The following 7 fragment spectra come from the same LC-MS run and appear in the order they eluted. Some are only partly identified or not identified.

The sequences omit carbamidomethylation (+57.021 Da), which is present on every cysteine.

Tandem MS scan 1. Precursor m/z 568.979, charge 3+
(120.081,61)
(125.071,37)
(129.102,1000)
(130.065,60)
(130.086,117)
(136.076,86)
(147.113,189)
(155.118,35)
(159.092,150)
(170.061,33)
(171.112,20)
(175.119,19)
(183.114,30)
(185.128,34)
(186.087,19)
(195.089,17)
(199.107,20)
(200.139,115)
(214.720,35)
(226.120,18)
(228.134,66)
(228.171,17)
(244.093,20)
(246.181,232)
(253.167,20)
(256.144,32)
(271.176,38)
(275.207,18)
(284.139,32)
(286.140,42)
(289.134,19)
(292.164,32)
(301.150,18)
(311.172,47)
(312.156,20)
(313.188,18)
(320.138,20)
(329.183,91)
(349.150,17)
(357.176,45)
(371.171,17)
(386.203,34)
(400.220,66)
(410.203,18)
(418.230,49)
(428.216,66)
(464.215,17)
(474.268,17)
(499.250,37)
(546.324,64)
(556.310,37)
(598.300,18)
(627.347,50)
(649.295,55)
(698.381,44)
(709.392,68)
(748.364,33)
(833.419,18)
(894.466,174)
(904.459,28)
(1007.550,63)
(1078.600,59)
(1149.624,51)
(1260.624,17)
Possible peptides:
1) KKAN(deam)EVSSMVLVGDVK, 50%
2) NKLEAAQRAQVVSYK, 5%
Measured neutral mass: 1703.915 Da
Labelled peaks under the best match: b2^2 at 129.102; y1-NH3 at 130.086; y1 at 147.113; internal KA at 200.139; y2-H2O at 228.171; y2 at 246.181; y4-H2O at 400.220; y4 at 418.230; y9^2 at 474.268

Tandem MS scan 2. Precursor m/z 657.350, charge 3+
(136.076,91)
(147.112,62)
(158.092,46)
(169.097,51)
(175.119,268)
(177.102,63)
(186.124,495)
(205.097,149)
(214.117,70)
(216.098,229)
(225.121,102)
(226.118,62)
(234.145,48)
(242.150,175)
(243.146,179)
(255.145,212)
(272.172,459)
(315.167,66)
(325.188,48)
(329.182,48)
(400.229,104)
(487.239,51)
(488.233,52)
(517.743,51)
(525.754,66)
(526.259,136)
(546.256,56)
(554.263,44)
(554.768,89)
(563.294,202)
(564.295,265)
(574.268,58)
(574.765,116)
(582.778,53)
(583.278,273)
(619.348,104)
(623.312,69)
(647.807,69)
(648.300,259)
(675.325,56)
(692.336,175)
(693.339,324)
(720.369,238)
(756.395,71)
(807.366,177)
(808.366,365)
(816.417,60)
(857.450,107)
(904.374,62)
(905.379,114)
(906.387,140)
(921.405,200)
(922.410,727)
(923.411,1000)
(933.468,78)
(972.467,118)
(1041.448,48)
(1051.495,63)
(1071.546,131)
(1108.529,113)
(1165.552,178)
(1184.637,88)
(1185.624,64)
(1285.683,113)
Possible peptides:
1) KNVLGHMQQGGVPSVFDR picked at isotope +1, 60%
Measured neutral mass: 1969.028 Da (M+1 peak)
Labelled peaks: y1-NH3 at 158.092; y1 at 175.119; b2-NH3 at 226.118; b2 at 243.146; b6^2 at 325.188; y5 at 623.312; y6 at 720.369; y9 at 933.468

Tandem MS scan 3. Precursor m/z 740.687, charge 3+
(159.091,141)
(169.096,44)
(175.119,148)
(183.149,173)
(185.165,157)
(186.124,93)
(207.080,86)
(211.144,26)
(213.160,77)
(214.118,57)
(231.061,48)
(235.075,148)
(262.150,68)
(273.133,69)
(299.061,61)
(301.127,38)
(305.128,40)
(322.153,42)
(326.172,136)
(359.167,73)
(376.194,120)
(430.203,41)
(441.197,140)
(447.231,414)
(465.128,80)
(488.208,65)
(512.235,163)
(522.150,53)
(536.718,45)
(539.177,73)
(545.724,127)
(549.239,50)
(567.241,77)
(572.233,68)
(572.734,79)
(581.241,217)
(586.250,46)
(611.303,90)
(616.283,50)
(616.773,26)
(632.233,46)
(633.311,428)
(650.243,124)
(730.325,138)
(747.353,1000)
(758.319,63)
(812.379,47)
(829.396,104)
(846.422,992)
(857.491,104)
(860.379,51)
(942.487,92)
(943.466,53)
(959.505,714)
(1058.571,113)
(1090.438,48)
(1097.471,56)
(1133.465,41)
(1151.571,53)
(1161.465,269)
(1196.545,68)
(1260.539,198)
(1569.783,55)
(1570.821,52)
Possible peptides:
1) AIGDEGM(ox)ERDVEHIFELSR picked at isotope +1, 30%
2) AYKLSQQNGQTHRM(ox)QEER, 15%
More than one sequence is compatible with the scan.
Measured neutral mass: 2219.039 Da (M+1 peak)
Labelled peaks under the best match: y1 at 175.119; y2 at 262.150; y5^2 at 326.172; b9^2 at 488.208; b10-H2O^2 at 536.718; b10^2 at 545.724; b11-H2O^2 at 586.250; b10 at 1090.438

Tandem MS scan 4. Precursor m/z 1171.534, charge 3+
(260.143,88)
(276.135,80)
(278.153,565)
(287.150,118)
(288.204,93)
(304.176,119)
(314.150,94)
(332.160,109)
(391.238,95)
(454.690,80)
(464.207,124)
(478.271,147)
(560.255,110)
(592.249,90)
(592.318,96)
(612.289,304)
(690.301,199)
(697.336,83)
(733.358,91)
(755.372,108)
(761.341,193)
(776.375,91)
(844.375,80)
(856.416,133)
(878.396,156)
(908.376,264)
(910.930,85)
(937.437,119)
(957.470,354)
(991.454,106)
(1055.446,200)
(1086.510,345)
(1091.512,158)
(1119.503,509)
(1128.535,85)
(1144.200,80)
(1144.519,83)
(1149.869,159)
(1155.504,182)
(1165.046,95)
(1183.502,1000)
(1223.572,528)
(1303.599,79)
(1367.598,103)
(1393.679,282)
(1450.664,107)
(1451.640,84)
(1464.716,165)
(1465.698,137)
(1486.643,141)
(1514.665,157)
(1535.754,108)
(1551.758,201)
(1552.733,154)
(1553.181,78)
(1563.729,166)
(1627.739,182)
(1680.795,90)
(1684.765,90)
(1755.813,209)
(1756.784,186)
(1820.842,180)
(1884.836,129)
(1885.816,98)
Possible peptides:
1) FRCPESMFQPSFLGM(ox)ESAGIHETTYNSIMK picked at isotope +1, 99%
Formula: C153H231N39O48S4; Share of listed intensity explained: 69%; Organism: Dreissena polymorpha; Measured neutral mass: 3511.580 Da (M+1 peak); Residues the ladder does not order: F1-R2, P4-E5, S6-M7, P10-S11, G19-I20, M29-K30
Labelled peaks: y2-H2O at 260.143; internal FQ at 276.135; y2 at 278.153; b2-NH3 at 287.150; b2 at 304.176; internal PSF-H2O at 314.150; internal PSF at 332.160; y3 at 391.238; b7^2 at 454.690; b3 at 464.207; y4 at 478.271; b9^2 at 592.249; y5 at 592.318; y10^2 at 612.289; b5 at 690.301; y12^2 at 697.336; y6 at 755.372; y14^2 at 776.375; y7 at 856.416; b7 at 908.376; y8 at 957.470; b8 at 1055.446; y9 at 1086.510; precursor-CH4SO^3 at 1149.869; a9 at 1155.504; y21^2 at 1165.046; b9 at 1183.502; y10 at 1223.572; b11 at 1367.598; y12 at 1393.679; b25-H2O^2 at 1451.640; y13 at 1464.716; b12 at 1514.665; y14 at 1551.758; b13 at 1627.739; y15 at 1680.795; b14 at 1684.765; y17-CH4SO at 1820.842; y17 at 1884.836

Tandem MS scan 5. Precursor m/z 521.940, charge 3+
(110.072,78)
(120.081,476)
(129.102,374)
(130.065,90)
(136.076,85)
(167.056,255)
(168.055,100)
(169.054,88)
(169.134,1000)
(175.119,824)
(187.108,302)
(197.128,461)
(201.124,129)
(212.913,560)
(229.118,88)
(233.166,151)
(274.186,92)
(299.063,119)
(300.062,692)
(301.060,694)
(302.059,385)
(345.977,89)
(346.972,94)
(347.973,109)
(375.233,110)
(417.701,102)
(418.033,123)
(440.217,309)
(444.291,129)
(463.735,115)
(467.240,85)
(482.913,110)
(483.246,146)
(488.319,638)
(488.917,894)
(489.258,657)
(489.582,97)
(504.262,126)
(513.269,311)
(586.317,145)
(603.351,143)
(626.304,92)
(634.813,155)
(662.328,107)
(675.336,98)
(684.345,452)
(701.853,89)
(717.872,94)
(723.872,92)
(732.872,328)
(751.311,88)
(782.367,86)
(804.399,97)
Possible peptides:
1) VPVQDVSVVDLTVR and a calcium ion in place of two protons (+37.947 Da), position not fixed by the fragments, 90%
Organism: Dreissena polymorpha; Measured neutral mass: 1562.798 Da
Labelled peaks: a2 at 169.134; y1 at 175.119; b2 at 197.128; y2 at 274.186; y3 at 375.233; internal PVQD at 440.217; y8^2 at 463.735; y4 at 488.319; y13^3 at 488.917; y9-H2O^2 at 504.262; y9^2 at 513.269; y11-NH3^2 at 626.304; y11^2 at 634.813; y12-H2O^2 at 675.336; y12^2 at 684.345; y13-H2O^2 at 723.872; y13^2 at 732.872

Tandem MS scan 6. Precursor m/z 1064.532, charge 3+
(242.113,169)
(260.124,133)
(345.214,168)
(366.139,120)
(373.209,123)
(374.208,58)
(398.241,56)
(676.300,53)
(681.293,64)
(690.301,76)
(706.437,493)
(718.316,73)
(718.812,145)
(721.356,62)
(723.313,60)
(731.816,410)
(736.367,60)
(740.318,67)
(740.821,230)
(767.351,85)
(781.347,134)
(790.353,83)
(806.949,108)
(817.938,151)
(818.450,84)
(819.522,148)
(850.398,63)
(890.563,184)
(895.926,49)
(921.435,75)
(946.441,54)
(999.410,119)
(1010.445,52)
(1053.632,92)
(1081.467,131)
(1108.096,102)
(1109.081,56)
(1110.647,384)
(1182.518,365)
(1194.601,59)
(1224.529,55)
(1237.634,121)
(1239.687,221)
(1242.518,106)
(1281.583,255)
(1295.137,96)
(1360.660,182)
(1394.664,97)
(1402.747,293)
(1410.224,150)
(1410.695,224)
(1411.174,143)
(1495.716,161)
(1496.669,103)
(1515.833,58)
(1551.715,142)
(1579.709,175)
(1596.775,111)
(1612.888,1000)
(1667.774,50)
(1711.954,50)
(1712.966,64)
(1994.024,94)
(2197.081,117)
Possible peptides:
1) TTGIVMDSGDGVSHTVPIYEGYALPHAILR, carrying a sodium ion in place of a proton (+21.982 Da) at an undetermined site, 90%
Measured neutral mass: 3190.574 Da
Labelled peaks: b3-H2O at 242.113; b3 at 260.124; y6-NH3^2 at 345.214; b4 at 373.209; internal PIY at 374.208; b14-H2O^2 at 681.293; b14^2 at 690.301; y6 at 706.437; b15-H2O^2 at 731.816; b15^2 at 740.821; b16-H2O^2 at 781.347; b16^2 at 790.353; y14^2 at 806.949; y7 at 819.522; y8 at 890.563; b10 at 999.410; y9 at 1053.632; y10 at 1110.647; b13-H2O at 1224.529; y23^2 at 1237.634; y11 at 1239.687; b13 at 1242.518; y24^2 at 1295.137; y12 at 1402.747; y13 at 1515.833; a16 at 1551.715; b16 at 1579.709; y14 at 1612.888; y15 at 1711.954; y15 isotope at 1712.966

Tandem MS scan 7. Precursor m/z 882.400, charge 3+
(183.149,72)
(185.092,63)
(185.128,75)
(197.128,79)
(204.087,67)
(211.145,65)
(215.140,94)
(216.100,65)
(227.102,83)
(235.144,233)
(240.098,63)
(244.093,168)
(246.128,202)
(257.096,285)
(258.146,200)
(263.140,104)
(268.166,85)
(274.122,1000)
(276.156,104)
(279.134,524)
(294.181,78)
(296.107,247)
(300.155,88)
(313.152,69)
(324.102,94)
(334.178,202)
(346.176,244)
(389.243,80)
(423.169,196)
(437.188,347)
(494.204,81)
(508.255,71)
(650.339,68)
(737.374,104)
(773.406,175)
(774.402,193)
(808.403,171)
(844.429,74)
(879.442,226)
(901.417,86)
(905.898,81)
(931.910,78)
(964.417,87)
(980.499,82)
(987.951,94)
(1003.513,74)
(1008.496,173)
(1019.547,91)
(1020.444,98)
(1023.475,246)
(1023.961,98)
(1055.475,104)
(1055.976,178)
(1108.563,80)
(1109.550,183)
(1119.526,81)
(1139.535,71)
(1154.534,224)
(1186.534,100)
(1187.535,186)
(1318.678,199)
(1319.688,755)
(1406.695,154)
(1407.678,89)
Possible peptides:
1) LCYVALDFEQEMKTAASSSSLEK with a potassium ion in place of a proton (+37.956 Da); the site is not settled, 90%
Organism: Dreissena polymorpha; Measured neutral mass: 2644.178 Da
Labelled peaks: a2 at 246.128; y2-H2O at 258.146; b2 at 274.122; y2 at 276.156; internal YVA at 334.178; y3 at 389.243; internal CYV at 423.169; b3 at 437.188; y6 at 650.339; y7 at 737.374; y8 at 808.403; y9 at 879.442; y10 at 980.499; b8 at 1020.444; y19^2 at 1055.475; y19^2 isotope at 1055.976; y11 at 1108.563; y21^2 at 1186.534

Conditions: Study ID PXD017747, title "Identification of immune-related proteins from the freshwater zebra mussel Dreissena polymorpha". Sample: Dreissena polymorpha. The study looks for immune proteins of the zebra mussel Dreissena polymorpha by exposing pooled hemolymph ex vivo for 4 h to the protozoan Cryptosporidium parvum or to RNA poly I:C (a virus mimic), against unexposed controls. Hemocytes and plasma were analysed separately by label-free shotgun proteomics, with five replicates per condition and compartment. Protease: trypsin. The mass spectrometer was Q Exactive HF.